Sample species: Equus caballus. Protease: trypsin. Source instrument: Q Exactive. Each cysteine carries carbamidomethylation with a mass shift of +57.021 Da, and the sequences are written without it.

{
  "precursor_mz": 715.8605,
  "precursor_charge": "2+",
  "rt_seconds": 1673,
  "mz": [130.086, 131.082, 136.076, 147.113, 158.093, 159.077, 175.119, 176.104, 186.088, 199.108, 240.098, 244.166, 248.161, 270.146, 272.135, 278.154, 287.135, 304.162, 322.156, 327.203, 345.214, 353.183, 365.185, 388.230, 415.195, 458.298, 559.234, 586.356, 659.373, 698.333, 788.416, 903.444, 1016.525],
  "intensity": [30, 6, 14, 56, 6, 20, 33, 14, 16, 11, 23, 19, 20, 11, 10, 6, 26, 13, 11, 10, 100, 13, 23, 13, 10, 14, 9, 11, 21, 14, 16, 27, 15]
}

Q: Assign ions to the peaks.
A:
- y1, 147.113
- y2, 248.161
- y3, 345.214
- y4, 458.298
- y5, 586.356
- y7, 788.416
- y8, 903.444
- y9, 1016.525
- b2, 159.077
- b3, 287.135
- b4, 415.195
- y1-NH3, 130.086
- y3-H2O, 327.203
- a2, 131.082
- int. GQ-CO, 158.093
- int. GQ, 186.088
- int. PT, 199.108

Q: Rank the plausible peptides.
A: {"TGQQLDSDQLPTK": 0.99}